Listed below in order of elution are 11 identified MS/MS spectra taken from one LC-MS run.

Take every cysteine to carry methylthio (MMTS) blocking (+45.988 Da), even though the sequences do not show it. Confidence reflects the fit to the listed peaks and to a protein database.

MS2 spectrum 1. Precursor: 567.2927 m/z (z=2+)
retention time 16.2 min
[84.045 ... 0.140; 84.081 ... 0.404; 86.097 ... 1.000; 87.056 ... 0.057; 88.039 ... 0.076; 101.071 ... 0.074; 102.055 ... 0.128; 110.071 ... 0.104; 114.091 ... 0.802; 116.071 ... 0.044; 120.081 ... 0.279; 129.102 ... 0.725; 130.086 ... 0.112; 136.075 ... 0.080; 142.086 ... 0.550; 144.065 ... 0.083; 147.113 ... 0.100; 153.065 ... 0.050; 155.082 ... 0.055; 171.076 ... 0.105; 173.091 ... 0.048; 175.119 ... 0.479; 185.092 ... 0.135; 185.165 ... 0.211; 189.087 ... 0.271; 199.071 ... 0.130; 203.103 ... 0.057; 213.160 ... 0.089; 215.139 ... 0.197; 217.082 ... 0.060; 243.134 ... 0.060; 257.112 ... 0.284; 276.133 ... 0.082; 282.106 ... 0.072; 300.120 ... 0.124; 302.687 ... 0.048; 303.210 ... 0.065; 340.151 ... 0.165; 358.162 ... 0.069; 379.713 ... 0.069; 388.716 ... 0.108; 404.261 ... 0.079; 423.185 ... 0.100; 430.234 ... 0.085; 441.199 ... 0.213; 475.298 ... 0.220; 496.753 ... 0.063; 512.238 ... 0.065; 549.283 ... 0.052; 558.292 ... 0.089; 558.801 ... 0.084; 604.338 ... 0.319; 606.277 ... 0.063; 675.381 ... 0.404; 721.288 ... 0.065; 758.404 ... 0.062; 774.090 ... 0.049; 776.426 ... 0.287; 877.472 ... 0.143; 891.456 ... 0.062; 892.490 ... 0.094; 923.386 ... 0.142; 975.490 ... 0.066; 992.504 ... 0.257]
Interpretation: [Acetyl]-VDTTAEATKR (0.99)
Elemental formula: C46H80N14O19; Precursor mass error: -1.4 ppm; Matched intensity: 58%
Peak identities: 84.045 [imm. E-H2O], 84.081 [imm. K-NH3], 88.039 [imm. D], 102.055 [imm. E], 114.091 [a(1)], 142.086 [b(1)], 155.082 [int(TA-H2O)], 173.091 [int(TA)], 175.119 [y(1)], 185.092 [int(TT-H2O)], 189.087 [int(DT-CO)], 199.071 [int(DT-H2O)], 203.103 [int(TT)], 217.082 [int(DT)], 257.112 [b(2)], 303.210 [y(2)], 340.151 [b(3)-H2O], 358.162 [b(3)], 379.713 [y(7)-H2O 2+], 388.716 [y(7) 2+], 404.261 [y(3)], 430.234 [y(8)-H2O 2+], 441.199 [b(4)-H2O], 475.298 [y(4)], 496.753 [y(9) 2+], 512.238 [b(5)-H2O], 558.292 [precursor-H2O 2+], 604.338 [y(5)], 675.381 [y(6)], 776.426 [y(7)], 877.472 [y(8)], 992.504 [y(9)]

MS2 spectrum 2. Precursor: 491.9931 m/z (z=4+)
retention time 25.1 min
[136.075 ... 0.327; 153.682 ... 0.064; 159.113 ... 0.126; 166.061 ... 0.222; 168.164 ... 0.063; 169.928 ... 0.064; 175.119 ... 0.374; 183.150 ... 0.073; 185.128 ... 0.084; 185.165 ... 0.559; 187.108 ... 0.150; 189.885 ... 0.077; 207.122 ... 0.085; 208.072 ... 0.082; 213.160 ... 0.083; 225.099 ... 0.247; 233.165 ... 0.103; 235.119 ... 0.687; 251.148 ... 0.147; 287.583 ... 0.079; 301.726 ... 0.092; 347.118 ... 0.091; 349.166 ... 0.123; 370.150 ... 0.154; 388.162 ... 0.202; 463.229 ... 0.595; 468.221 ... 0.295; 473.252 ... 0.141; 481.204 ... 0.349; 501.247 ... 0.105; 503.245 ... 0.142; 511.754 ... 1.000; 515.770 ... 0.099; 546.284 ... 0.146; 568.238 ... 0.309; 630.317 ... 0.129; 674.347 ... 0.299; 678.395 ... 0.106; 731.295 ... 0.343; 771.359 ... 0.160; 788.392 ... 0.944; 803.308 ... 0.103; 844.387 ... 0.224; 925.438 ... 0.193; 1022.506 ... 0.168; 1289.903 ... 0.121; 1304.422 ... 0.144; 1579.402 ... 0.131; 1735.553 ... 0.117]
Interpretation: VLYSHIDDPHNQEIER (0.90)
Elemental formula: C85H129N25O29; Precursor mass error: +2.3 ppm; Matched intensity: 64%
Peak identities: 136.075 [imm. Y], 175.119 [y(1)], 185.165 [a(2)], 207.122 [int(PH-CO)], 213.160 [b(2)], 225.099 [int(SH)], 235.119 [int(PH)], 370.150 [int(YSH-H2O)], 388.162 [int(YSH)], 463.229 [y(7) 2+], 481.204 [int(HIDD)], 501.247 [int(LYSH)], 503.245 [y(8)-NH3 2+], 511.754 [y(8) 2+], 546.284 [y(4)], 674.347 [y(5)], 771.359 [y(6)-NH3], 788.392 [y(6)], 925.438 [y(7)], 1022.506 [y(8)]

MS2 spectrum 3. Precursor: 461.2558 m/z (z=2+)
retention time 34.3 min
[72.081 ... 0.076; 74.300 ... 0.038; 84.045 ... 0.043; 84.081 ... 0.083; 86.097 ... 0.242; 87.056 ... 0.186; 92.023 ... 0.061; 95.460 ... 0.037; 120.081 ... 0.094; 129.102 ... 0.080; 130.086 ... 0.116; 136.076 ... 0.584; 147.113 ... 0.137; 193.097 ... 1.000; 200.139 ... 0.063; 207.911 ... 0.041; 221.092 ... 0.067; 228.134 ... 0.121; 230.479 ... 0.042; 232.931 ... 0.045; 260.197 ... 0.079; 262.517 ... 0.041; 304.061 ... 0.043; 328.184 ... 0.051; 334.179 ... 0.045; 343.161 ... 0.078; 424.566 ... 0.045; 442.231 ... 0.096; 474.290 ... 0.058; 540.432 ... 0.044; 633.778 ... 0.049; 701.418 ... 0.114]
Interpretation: GYNIDVIK (0.98)
Elemental formula: C42H68N10O13; Precursor mass error: +0.3 ppm; Matched intensity: 83%
Peak identities: 72.081 [imm. V], 84.081 [imm. K-NH3], 86.097 [imm. L/I], 87.056 [imm. N], 129.102 [y(1)-H2O], 130.086 [y(1)-NH3], 136.076 [imm. Y], 147.113 [y(1)], 193.097 [a(2)], 200.139 [int(NI-CO)], 221.092 [b(2)], 228.134 [int(NI)], 260.197 [y(2)], 328.184 [int(IDV)], 343.161 [int(NID)], 442.231 [int(NIDV)], 474.290 [y(4)], 701.418 [y(6)]

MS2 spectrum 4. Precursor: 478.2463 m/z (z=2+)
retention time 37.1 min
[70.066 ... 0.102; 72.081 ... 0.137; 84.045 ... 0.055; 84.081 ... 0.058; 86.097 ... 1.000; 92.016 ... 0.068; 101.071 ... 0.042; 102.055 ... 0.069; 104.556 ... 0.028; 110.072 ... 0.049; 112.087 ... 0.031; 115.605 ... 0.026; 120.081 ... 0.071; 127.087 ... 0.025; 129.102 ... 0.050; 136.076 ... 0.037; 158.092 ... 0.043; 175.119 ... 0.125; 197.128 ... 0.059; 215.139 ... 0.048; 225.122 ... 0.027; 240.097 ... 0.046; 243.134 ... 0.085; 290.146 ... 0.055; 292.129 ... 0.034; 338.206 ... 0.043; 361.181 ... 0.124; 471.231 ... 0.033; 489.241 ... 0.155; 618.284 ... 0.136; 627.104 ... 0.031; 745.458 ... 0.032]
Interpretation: [Gln->pyro-Glu]-QLLEQADR (0.99)
Elemental formula: C40H66N12O15; Precursor mass error: +1.0 ppm; Matched intensity: 73%
Peak identities: 84.045 [a(1)], 86.097 [imm. L/I], 101.071 [imm. Q], 102.055 [imm. E], 112.087 [imm. R-NH3], 158.092 [y(1)-NH3], 175.119 [y(1)], 197.128 [a(2)], 215.139 [int(LE-CO)], 225.122 [b(2)], 243.134 [int(LE)], 290.146 [y(2)], 338.206 [b(3)], 361.181 [y(3)], 471.231 [y(4)-H2O], 489.241 [y(4)], 618.284 [y(5)]

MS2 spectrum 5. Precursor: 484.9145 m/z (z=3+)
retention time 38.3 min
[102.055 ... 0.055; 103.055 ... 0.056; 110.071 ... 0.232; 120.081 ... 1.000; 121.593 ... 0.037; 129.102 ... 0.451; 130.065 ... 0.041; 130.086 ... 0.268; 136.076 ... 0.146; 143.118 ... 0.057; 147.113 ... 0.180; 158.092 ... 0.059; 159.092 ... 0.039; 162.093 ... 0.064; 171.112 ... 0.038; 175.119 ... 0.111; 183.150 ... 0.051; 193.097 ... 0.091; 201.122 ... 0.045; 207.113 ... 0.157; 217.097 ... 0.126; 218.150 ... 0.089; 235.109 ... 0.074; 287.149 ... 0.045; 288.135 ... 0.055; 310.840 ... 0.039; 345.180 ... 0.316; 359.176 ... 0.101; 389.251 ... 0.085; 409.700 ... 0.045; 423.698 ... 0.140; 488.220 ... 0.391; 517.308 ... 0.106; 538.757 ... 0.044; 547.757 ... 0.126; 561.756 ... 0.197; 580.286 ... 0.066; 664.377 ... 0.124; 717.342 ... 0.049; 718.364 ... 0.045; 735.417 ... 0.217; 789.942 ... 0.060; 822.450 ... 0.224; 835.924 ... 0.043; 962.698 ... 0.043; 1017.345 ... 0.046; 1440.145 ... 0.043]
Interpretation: FREFHEEFLAK (0.99)
Elemental formula: C69H97N17O18; Precursor mass error: +1.3 ppm; Matched intensity: 54%
Peak identities: 102.055 [imm. E], 110.071 [imm. H], 120.081 [imm. F], 129.102 [y(1)-H2O], 130.086 [y(1)-NH3], 147.113 [y(1)], 201.122 [y(2)-NH3], 218.150 [y(2)], 287.149 [b(2)-NH3], 359.176 [b(5) 2+], 423.698 [b(6) 2+], 488.220 [b(7) 2+], 561.756 [b(8) 2+], 580.286 [b(4)], 717.342 [b(5)]
Looks chimeric with: FSAFQTLR (2+, m/z 485.26): 175.119 [y(1)], 235.109 [b(2)], 389.251 [y(3)], 517.308 [y(4)], 664.377 [y(5)], 735.417 [y(6)], 822.450 [y(7)]

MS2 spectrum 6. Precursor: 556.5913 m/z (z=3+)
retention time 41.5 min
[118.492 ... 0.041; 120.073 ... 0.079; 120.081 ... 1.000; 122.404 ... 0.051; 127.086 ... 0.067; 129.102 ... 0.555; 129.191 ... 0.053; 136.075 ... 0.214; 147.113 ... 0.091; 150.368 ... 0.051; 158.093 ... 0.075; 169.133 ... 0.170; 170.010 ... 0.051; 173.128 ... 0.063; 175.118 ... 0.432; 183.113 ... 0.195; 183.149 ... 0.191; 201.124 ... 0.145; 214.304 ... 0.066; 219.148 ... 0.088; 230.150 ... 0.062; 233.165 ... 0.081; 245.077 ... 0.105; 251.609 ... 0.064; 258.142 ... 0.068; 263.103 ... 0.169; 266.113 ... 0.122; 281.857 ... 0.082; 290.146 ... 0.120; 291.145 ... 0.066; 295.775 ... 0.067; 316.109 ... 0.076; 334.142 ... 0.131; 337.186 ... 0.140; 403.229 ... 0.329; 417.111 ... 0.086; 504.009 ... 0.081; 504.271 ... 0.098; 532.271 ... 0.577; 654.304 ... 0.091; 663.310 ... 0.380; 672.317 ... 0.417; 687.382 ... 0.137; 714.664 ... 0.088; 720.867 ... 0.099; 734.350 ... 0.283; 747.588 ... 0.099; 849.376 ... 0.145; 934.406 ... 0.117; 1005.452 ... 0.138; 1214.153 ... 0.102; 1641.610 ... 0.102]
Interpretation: KEVDEAFDAMEIDR (0.99)
Elemental formula: C70H110N18O27S; Precursor mass error: +0.7 ppm; Matched intensity: 55%
Peak identities: 120.081 [imm. F], 158.093 [y(1)-NH3], 175.118 [y(1)], 230.150 [a(2)], 245.077 [int(DE)], 258.142 [b(2)], 263.103 [int(FD)], 290.146 [y(2)], 334.142 [int(AFD)], 403.229 [y(3)], 532.271 [y(4)], 654.304 [b(6)-H2O], 663.310 [y(5)], 672.317 [b(6)], 734.350 [y(6)], 849.376 [y(7)], 934.406 [b(8)], 1005.452 [b(9)]

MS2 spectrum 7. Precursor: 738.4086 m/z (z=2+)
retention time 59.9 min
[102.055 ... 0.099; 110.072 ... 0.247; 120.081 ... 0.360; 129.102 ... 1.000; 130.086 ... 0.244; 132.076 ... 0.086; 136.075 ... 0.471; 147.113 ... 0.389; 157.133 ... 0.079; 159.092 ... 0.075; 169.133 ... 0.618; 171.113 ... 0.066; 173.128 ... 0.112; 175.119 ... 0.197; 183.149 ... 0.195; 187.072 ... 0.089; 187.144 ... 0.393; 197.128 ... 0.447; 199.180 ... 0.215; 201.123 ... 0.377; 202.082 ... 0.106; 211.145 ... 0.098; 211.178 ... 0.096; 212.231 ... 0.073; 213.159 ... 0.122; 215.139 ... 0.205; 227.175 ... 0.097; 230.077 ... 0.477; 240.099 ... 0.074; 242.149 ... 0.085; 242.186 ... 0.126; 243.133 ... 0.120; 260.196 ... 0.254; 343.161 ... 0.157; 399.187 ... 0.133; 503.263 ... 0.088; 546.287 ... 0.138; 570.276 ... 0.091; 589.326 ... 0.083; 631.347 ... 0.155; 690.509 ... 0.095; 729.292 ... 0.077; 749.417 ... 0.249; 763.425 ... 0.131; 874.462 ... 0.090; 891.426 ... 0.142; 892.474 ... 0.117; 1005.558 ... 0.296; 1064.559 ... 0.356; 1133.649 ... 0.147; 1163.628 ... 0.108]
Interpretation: NDLKLEFLQDLK (0.99)
Elemental formula: C67H110N16O21; Precursor mass error: -0.3 ppm; Matched intensity: 39%
Peak identities: 102.055 [imm. E], 120.081 [imm. F], 129.102 [y(1)-H2O], 130.086 [y(1)-NH3], 147.113 [y(1)], 202.082 [a(2)], 230.077 [b(2)], 242.186 [y(2)-H2O], 260.196 [y(2)], 343.161 [b(3)], 763.425 [y(6)], 874.462 [y(7)-H2O], 892.474 [y(7)], 1005.558 [y(8)], 1133.649 [y(9)]

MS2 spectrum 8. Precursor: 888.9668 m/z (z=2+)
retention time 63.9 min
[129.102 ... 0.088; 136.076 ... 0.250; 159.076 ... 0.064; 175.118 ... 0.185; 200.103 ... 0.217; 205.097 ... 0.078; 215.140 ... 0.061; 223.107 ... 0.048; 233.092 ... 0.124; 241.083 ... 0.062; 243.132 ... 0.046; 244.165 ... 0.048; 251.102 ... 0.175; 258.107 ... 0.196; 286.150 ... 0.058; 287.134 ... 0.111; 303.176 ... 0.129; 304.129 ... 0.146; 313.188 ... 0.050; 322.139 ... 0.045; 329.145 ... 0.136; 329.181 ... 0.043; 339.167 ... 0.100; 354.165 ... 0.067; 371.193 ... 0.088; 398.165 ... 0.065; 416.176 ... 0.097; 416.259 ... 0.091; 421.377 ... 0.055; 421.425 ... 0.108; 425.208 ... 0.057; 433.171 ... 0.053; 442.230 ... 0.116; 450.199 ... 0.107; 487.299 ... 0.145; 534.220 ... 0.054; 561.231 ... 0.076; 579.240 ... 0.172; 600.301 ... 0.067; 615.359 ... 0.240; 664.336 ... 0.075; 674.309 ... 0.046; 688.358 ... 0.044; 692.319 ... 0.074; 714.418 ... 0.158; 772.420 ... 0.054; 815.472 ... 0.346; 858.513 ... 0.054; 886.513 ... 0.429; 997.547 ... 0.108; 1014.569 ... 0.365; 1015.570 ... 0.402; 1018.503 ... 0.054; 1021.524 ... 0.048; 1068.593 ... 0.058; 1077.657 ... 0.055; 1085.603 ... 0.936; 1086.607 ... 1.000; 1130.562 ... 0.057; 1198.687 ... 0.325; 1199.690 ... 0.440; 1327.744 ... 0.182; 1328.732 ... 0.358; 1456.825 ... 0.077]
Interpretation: YSAQEIAQATVQALQR (0.99)
Elemental formula: C76H125N23O26; Precursor mass error: +1.4 ppm; Matched intensity: 82%
Peak identities: 136.076 [imm. Y], 159.076 [int(SA)], 175.118 [y(1)], 200.103 [int(AQ)], 215.140 [int(EI-CO)], 223.107 [a(2)], 233.092 [b(2)-H2O], 243.132 [int(EI)], 251.102 [b(2)], 258.107 [int(QE)], 286.150 [y(2)-NH3], 287.134 [int(SAQ)], 303.176 [y(2)], 304.129 [b(3)-H2O], 313.188 [int(IAQ)], 322.139 [b(3)], 329.145 [int(AQE)], 329.181 [int(TVQ)], 371.193 [int(QEI)], 416.176 [int(SAQE)], 416.259 [y(3)], 433.171 [b(4)-NH3], 442.230 [int(AQEI)], 450.199 [b(4)], 487.299 [y(4)], 561.231 [b(5)-H2O], 579.240 [b(5)], 615.359 [y(5)], 674.309 [b(6)-H2O], 692.319 [b(6)], 714.418 [y(6)], 815.472 [y(7)], 886.513 [y(8)], 997.547 [y(9)-NH3], 1014.569 [y(9)], 1015.570 [y(9) M+1], 1085.603 [y(10)], 1086.607 [y(10) M+1], 1198.687 [y(11)], 1199.690 [y(11) M+1], 1327.744 [y(12)]

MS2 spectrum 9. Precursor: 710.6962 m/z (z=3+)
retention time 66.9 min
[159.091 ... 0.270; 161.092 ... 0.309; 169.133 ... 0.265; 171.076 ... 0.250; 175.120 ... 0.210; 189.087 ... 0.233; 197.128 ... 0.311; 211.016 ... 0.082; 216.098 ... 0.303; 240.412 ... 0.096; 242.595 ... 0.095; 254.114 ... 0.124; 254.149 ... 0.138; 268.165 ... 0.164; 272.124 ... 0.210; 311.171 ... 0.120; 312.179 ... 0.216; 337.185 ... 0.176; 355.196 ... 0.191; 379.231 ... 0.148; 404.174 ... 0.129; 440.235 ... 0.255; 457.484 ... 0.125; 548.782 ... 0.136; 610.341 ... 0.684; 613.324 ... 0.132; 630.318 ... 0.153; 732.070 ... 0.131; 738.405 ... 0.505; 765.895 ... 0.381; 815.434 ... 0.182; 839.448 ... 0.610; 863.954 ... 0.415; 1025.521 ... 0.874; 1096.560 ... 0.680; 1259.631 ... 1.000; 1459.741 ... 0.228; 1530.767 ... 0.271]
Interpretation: TSTNPVASIYAWTQGLQHR (0.99)
Elemental formula: C94H144N28O29; Precursor mass error: +0.6 ppm; Matched intensity: 88%
Peak identities: 159.091 [imm. W], 161.092 [a(2)], 169.133 [int(PV-CO)], 171.076 [b(2)-H2O], 175.120 [y(1)], 189.087 [b(2)], 197.128 [int(PV)], 216.098 [int(TN)], 268.165 [int(PVA)], 272.124 [b(3)-H2O], 311.171 [int(NPV)], 312.179 [y(2)], 355.196 [int(PVAS)], 404.174 [b(4)], 440.235 [y(3)], 548.782 [y(9) 2+], 610.341 [y(5)], 630.318 [y(10) 2+], 738.405 [y(6)], 765.895 [y(13) 2+], 815.434 [y(14) 2+], 839.448 [y(7)], 863.954 [y(15) 2+], 1025.521 [y(8)], 1096.560 [y(9)], 1259.631 [y(10)], 1459.741 [y(12)], 1530.767 [y(13)]

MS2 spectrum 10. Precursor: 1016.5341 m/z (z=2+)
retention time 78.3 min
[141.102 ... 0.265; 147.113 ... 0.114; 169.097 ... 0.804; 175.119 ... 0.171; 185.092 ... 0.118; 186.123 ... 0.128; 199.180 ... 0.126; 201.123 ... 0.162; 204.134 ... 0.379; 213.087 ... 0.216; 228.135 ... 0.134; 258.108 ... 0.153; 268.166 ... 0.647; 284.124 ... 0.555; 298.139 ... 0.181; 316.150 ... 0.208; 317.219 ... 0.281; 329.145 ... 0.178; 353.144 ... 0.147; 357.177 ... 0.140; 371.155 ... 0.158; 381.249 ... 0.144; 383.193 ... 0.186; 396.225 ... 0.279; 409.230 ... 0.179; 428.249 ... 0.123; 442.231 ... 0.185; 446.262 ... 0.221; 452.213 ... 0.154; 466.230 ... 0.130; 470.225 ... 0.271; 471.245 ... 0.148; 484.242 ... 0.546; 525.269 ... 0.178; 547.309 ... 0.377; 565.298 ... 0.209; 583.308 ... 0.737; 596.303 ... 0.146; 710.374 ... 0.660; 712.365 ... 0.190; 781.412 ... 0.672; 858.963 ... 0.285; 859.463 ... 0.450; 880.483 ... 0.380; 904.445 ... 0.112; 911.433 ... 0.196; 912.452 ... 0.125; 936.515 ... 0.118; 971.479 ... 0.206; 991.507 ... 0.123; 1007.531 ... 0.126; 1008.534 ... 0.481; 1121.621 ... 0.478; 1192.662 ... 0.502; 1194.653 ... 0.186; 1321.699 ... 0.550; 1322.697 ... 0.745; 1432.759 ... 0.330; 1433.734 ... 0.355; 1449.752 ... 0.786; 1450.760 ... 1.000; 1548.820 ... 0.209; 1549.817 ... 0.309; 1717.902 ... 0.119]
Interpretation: LSDPAVQEALQVAYTELGK (0.99)
Elemental formula: C90H146N22O31; Precursor mass error: +0.6 ppm; Matched intensity: 84%
Peak identities: 141.102 [int(PA-CO)], 147.113 [y(1)], 169.097 [int(PA)], 185.092 [int(DP-CO)], 186.123 [y(2)-H2O], 201.123 [b(2)], 204.134 [y(2)], 213.087 [int(DP)], 228.135 [int(VQ)], 258.108 [int(QE)], 268.166 [int(PAV)], 284.124 [int(DPA)], 298.139 [b(3)-H2O], 316.150 [b(3)], 317.219 [y(3)], 329.145 [int(QEA)], 357.177 [int(VQE)], 371.155 [int(SDPA)], 383.193 [int(DPAV)], 396.225 [int(PAVQ)], 428.249 [y(4)-H2O], 442.231 [int(QEAL)], 446.262 [y(4)], 466.230 [b(5)-H2O], 484.242 [b(5)], 525.269 [int(PAVQE)], 547.309 [y(5)], 565.298 [b(6)-H2O], 583.308 [b(6)], 596.303 [int(PAVQEA)], 710.374 [y(6)], 781.412 [y(7)], 858.963 [y(16) 2+], 859.463 [y(16) 2+ M+1], 880.483 [y(8)], 911.433 [b(9)], 991.507 [y(9)-NH3], 1007.531 [precursor-H2O 2+], 1008.534 [y(9)], 1121.621 [y(10)], 1192.662 [y(11)], 1321.699 [y(12)], 1322.697 [b(13)], 1449.752 [y(13)], 1450.760 [y(13) M+1], 1548.820 [y(14)], 1549.817 [y(14) M+1]

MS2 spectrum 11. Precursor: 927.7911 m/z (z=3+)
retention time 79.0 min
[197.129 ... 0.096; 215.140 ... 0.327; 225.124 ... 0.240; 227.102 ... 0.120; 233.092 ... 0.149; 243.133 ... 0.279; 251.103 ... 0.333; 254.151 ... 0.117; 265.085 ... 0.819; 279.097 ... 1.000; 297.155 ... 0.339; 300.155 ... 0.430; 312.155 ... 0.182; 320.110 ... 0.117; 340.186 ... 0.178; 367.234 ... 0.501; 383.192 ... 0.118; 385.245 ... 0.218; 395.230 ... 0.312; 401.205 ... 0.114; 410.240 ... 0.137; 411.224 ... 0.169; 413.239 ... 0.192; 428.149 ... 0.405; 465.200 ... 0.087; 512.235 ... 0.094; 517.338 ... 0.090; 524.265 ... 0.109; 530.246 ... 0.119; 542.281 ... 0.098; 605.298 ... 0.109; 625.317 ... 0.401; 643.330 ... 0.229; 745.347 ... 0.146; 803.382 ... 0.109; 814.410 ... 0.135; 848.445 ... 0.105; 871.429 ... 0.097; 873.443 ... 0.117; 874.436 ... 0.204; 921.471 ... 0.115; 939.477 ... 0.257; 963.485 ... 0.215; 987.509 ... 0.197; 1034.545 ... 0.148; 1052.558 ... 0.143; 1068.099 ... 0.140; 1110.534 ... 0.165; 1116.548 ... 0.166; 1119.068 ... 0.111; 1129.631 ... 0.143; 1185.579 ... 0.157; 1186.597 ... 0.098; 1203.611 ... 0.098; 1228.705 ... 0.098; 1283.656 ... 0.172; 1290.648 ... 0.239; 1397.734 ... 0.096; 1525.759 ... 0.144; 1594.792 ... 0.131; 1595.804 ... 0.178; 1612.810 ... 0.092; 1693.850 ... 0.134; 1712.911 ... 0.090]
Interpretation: ELGIETPAQLGYDKPELALESVYDM (0.99)
Elemental formula: C124H193N27O43S; Precursor mass error: +1.7 ppm; Matched intensity: 61%
Peak identities: 215.140 [a(2)], 225.124 [b(2)-H2O], 227.102 [int(PE)], 243.133 [b(2)], 251.103 [int(YD-CO)], 265.085 [y(2)], 279.097 [int(YD)], 297.155 [int(PAQ)], 300.155 [b(3)], 340.186 [int(PEL)], 385.245 [a(4)], 395.230 [b(4)-H2O], 401.205 [int(GIET)], 410.240 [int(PAQL)], 411.224 [int(PELA)], 413.239 [b(4)], 428.149 [y(3)], 465.200 [int(SVYD)], 524.265 [b(5)-H2O], 542.281 [b(5)], 625.317 [b(6)-H2O], 643.330 [b(6)], 871.429 [b(16) 2+], 921.471 [b(9)-H2O], 939.477 [b(9)], 1034.545 [b(10)-H2O], 1052.558 [b(10)], 1119.068 [b(21)-H2O 2+], 1595.804 [b(15)-NH3], 1612.810 [b(15)]

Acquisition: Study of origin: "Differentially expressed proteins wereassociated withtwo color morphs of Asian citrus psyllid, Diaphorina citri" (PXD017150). The sample derives from Diaphorina citri. The proteins underwent trypsin digestion. Data acquired on Q Exactive.